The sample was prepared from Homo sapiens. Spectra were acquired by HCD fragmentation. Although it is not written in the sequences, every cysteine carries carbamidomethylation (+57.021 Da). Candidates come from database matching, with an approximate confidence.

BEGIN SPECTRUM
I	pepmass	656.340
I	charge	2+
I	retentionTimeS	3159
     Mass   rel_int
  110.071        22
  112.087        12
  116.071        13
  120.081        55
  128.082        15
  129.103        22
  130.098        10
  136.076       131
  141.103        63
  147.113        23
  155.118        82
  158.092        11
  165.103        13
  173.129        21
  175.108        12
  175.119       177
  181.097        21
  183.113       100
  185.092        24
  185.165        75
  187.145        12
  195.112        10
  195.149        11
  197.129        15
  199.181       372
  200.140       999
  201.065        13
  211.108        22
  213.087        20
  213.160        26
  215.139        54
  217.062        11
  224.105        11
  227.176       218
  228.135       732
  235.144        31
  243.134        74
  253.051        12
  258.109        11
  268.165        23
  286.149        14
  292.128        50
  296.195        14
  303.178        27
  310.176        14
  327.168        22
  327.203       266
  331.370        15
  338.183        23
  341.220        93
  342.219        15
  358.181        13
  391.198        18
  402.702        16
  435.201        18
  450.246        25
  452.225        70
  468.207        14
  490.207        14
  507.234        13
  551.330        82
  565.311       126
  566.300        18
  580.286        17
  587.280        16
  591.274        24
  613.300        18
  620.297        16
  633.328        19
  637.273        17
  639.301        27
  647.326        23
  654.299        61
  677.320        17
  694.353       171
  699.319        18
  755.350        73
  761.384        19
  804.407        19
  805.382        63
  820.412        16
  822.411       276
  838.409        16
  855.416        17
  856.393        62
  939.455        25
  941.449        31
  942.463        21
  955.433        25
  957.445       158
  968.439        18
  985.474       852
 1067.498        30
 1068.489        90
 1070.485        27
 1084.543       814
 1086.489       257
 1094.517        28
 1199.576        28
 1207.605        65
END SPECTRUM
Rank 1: NIVYQELNYR
Probability correct: 99%
Molecular formula: C59H90N16O18
Backbone bonds with an ion: 8 of 9
Protein's organism: Homo sapiens
Measured neutral mass: 1310.665 Da
Order taken from the database: N1-I2
Peaks accounted for:
112.087  immonium R-NH3
136.076  immonium Y
158.092  y1-NH3+
175.119  y1+
185.165  int IV-CO
200.140  a2+
211.108  b2-NH3+
213.160  int IV
215.139  int EL-CO
228.135  b2+
243.134  int EL
258.109  int QE
292.128  int YQ
310.176  b3-NH3+
327.203  b3+
338.183  y2+
391.198  int VYQ
402.702  y6-H2O++
435.201  y3-NH3+
452.225  y3+
565.311  y4+
677.320  y5-NH3+
694.353  y5+
804.407  y6-H2O+
805.382  y6-NH3+
822.411  y6+
968.439  y7-NH3+
985.474  y7+
1084.543  y8+